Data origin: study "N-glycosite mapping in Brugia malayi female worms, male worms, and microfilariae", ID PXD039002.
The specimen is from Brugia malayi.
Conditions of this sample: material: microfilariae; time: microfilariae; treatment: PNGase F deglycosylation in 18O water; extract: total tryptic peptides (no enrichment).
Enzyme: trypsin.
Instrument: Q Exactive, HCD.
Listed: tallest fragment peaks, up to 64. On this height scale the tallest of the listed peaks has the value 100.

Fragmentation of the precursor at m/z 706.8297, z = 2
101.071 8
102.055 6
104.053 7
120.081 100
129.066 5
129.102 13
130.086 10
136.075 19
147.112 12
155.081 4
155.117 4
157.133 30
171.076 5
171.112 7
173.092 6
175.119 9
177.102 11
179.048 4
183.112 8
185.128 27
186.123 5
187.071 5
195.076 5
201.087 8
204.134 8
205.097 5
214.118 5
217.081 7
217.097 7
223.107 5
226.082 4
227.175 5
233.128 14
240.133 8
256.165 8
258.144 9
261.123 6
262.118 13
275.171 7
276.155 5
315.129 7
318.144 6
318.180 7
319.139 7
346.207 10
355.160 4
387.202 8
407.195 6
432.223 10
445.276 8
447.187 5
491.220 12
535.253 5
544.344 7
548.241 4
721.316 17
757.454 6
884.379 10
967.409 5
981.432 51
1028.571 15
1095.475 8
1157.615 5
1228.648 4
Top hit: LGFNPYGEQMEK, confident
PTMs: none; Elemental formula: C63H93N15O20S; Mass error: +0.5 ppm; Precursor neutral mass: 1411.645 Da
Ion assignments: 120.081 = F immonium; 981.432 = y8; 136.075 = Y immonium; 721.316 = y6; 233.128 = int PY-28; 129.102 = y1-18; 262.118 = int FN; 491.220 = y8^2; 147.112 = y1; 177.102 = int GF-28; 432.223 = b4; 884.379 = y7; 130.086 = y1-17; 258.144 = y2-18; 1095.475 = y9; 101.071 = Q immonium; 171.112 = b2; 315.129 = int GEQ; 318.180 = b3; 319.139 = int GFN; 104.053 = M immonium; 261.123 = int PY; 407.195 = y3; 102.055 = E immonium; 318.144 = int PYG; 447.187 = int PYGE; 205.097 = int GF; 535.253 = y4; 187.071 = int GE; 276.155 = y2; 548.241 = y9^2